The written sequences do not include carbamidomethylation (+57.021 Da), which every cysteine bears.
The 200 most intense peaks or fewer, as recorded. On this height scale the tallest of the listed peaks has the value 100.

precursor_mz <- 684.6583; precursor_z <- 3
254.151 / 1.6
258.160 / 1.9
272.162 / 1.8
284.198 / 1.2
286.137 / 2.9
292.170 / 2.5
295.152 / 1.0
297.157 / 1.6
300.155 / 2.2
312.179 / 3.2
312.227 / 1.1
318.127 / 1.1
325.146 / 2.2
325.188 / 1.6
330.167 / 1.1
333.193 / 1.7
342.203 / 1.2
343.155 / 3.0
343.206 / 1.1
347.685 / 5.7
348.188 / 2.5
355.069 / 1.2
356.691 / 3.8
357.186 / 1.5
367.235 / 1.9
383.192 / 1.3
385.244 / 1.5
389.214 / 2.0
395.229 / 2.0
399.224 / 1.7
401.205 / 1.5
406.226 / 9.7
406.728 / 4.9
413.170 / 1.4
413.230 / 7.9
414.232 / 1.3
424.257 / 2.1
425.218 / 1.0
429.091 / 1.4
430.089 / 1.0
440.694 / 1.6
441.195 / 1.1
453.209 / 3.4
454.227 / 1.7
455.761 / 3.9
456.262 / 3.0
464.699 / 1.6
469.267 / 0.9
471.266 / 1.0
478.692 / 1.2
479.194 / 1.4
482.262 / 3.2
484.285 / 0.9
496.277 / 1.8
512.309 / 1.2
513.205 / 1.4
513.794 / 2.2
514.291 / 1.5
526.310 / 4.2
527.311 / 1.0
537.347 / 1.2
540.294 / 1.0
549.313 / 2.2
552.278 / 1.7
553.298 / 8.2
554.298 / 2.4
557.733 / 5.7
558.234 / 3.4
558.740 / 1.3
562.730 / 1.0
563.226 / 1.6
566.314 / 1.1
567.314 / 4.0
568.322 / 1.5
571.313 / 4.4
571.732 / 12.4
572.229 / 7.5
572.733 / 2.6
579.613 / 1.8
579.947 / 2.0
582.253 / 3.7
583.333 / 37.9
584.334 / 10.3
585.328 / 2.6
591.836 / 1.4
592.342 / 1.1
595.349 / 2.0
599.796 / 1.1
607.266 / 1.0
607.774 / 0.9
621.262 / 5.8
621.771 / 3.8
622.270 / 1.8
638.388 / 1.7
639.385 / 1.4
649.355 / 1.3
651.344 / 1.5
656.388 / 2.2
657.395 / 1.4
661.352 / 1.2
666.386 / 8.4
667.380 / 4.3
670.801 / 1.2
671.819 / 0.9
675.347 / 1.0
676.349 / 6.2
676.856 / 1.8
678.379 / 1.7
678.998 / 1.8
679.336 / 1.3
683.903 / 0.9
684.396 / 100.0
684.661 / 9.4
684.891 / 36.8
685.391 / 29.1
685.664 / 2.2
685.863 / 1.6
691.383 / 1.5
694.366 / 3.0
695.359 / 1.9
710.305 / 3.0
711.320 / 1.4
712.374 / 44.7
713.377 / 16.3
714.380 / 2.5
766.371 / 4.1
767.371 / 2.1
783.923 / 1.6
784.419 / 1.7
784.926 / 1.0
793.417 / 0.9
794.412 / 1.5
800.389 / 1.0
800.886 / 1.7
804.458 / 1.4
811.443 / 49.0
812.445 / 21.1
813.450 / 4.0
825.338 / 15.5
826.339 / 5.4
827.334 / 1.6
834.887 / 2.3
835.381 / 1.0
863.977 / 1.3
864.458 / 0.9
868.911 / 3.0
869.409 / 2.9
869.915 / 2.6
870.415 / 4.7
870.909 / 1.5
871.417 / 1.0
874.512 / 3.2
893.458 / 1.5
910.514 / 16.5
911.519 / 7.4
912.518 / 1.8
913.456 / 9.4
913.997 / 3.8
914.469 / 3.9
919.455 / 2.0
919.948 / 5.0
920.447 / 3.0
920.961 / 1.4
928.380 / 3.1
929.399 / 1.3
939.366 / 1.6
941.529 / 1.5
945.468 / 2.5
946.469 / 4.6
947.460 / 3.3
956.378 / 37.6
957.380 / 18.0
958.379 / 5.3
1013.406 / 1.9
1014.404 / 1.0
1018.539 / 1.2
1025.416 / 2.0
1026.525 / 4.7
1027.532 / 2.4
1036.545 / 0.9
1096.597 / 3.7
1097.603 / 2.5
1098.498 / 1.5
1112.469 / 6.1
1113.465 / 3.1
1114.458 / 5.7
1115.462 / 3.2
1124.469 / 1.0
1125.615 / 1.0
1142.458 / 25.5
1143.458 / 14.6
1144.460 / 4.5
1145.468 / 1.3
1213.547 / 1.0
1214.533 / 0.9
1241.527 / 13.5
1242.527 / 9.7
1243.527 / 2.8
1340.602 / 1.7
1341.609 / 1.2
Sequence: DSLHEQDMWVVEGLTHR 99%
Precursor error: -0.0 ppm
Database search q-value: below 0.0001
Protein: L-lysine 2,3-aminomutase (MXAN_4699, Q1D3A8)
Residues: 135-151
Species: Myxococcus xanthus
Measured neutral mass: 2050.953 Da
Stretches of unproven order: D1-L3, H16-R17
Fragment ions:
| m/z | ion |
|---|---|
| 811.44 | y7+ |
| 712.37 | y6+ |
| 583.33 | y5+ |
| 956.38 | b8+ |
| 1142.46 | b9+ |
| 812.45 | y7+ isotope |
| 957.38 | b8+ isotope |
| 910.51 | y8+ |
| 713.38 | y6+ isotope |
| 825.34 | b7+ |
| 1143.46 | b9+ isotope |
| 1241.53 | b10+ |
| 571.73 | b9++ |
| 584.33 | y5+ isotope |
| 406.23 | y7++ |
| 1242.53 | b10+ isotope |
| 684.66 | prec+++ |
| 413.23 | y3+ |
| 572.23 | b9++ isotope |
| 911.52 | y8+ isotope |
| 621.26 | b10++ |
| 1114.46 | a9+ |
| 347.69 | y6-H2O++ |
| 826.34 | b7+ isotope |
| 958.38 | b8+ 2nd isotope |
| 406.73 | y7++ isotope |
| 870.42 | y14++ 3rd isotope |
| 1144.46 | b9+ 2nd isotope |
| 526.31 | y4+ |
| 813.45 | y7+ 2nd isotope |
| 455.76 | y8++ |
| 356.69 | y6++ |
| 1096.60 | y9+ |
| 582.25 | b5+ |
| 453.21 | b4+ |
| 312.18 | y2+ |
| 1115.46 | a9+ isotope |
| 928.38 | a8+ |
| 710.31 | b6+ |
| 694.37 | y6-H2O+ |
| 456.26 | y8++ isotope |
| 868.91 | y14++ |
| 869.41 | y14++ isotope |
| 286.14 | internal VEG |
| 1243.53 | b10+ 2nd isotope |
| 869.92 | y14++ 2nd isotope |
| 572.73 | b9++ 2nd isotope |
| 1097.60 | y9+ isotope |
| 292.17 | y5++ |
| 348.19 | y6-H2O++ isotope |
| 714.38 | y6+ 2nd isotope |
| 300.16 | internal EGL |
| 579.95 | y14+++ isotope |
| 579.61 | y14+++ |
| 912.52 | y8+ 2nd isotope |
| 272.16 | internal GLT |
| 399.22 | internal VEGL |
| 1340.60 | b11+ |
| 800.89 | y13++ isotope |
| 254.15 | internal GLT-H2O |
| 563.23 | b9-NH3++ |
| 401.21 | internal EGLT |
| 794.41 | y7-NH3+ |
| 479.19 | b8++ isotope |
| 413.17 | b7++ |
| 1145.47 | b9+ 3rd isotope |
| 414.23 | y3+ isotope |
| 478.69 | b8++ |
| 670.80 | b11++ |
| 1341.61 | b11+ isotope |
| 318.13 | internal MW |
| 527.31 | y4+ isotope |
| 295.15 | y2-NH3+ |
| 562.73 | b9-H2O++ |
| 425.22 | a4+ |
| 800.39 | y13++ |

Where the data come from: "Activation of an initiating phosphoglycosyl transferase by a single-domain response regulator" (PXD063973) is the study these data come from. The biological source of the sample is Myxococcus xanthus DK 1622. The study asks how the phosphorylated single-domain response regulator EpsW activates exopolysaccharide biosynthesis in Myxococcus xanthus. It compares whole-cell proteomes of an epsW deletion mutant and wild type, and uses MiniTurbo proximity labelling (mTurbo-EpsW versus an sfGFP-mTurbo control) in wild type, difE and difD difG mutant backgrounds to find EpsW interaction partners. Conditions of this sample: strain: DK1622 background; material: cells. The proteins were cleaved with trypsin. Instrument: Orbitrap Exploris 480, HCD.